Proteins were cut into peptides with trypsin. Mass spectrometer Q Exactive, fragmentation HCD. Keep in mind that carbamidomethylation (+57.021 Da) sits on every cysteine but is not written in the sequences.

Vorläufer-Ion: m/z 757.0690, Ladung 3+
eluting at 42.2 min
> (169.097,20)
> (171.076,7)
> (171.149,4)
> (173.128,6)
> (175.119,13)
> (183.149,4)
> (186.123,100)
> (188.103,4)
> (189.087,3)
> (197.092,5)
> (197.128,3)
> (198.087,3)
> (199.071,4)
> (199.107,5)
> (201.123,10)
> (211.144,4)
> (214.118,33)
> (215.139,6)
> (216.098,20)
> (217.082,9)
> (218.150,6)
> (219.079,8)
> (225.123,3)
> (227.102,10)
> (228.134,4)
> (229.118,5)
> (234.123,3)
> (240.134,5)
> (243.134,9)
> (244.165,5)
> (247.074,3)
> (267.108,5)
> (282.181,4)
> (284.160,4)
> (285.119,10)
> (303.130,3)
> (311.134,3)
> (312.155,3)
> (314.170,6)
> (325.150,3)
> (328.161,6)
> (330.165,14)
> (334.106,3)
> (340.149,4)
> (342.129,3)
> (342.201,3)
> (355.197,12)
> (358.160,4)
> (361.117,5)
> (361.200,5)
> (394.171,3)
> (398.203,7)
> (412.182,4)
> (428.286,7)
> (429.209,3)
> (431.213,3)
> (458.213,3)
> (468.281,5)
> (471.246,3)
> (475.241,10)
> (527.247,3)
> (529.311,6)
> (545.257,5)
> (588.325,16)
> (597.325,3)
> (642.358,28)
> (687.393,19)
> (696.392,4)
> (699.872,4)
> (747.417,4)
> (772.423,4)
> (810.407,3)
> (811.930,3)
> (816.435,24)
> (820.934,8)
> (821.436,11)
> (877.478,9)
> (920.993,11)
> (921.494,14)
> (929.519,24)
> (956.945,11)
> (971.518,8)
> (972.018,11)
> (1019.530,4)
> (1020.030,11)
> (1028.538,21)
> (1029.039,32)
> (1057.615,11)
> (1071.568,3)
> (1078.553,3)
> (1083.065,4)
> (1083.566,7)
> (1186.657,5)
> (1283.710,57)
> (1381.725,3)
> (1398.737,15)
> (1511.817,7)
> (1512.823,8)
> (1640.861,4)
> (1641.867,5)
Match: NVNTSLELDPEKLEVINWR, very high
Modifications: none
Molecular formula: C100H161N27O33
Calculated mass: 2268.1750 Da
Precursor error: +4.5 ppm
Intensity explained: 81%
Bonds covered: 17 of 18
Organism: Coprothermobacter proteolyticus
Precursor neutral mass: 2268.185 Da
Labelled peaks:
- a2, 186.123
- y10, 1283.710
- b2, 214.118
- y17++ iso1, 1029.039
- y10++, 642.358
- y6, 816.435
- y7, 929.519
- y17++, 1028.538
- int NT, 216.098
- y5, 687.393
- y4, 588.325
- y11, 1398.737
- y15++ iso1, 921.494
- int SLE, 330.165
- y1, 175.119
- int PEK, 355.197
- y15++, 920.993
- y16++ iso1, 972.018
- y8, 1057.615
- y13++ iso1, 821.436
- y17-NH3++, 1020.030
- int PE, 227.102
- int NTS-H2O, 285.119
- y3, 475.241
- int SL, 201.123
- int LE, 243.134
- y14++, 877.478
- y13++, 820.934
- y12 iso1, 1512.823
- y16++, 971.518
- y12, 1511.817
- int TS-H2O, 171.076
- int LE-CO, 215.139
- b3, 328.161
- y8++, 529.311
- int SL-CO, 173.128
- y2, 361.200
- int PE-CO, 199.107
- int PEKL, 468.281
- y13 iso1, 1641.867
- int LD, 229.118
- y9, 1186.657
- b2-NH3, 197.092
- y13, 1640.861
- int NT-CO, 188.103
- y11++, 699.872
- int PEKLEV, 696.392
- int IN, 228.134
- y17-H2O++, 1019.530
- b4-NH3, 412.182
- int ELD-H2O, 340.149
- int ELD, 358.160
- int TSLE, 431.213
- int TS, 189.087
- int PEKLE, 597.325
- int NTS, 303.130
- int SLE-H2O, 312.155
- b3-NH3, 311.134
- int NT-H2O, 198.087
- int DPE, 342.129
- y13-H2O++, 811.930
- int LELD, 471.246
- int LEV, 342.201
- y3-NH3, 458.213
- b4, 429.209
- int LE-H2O, 225.123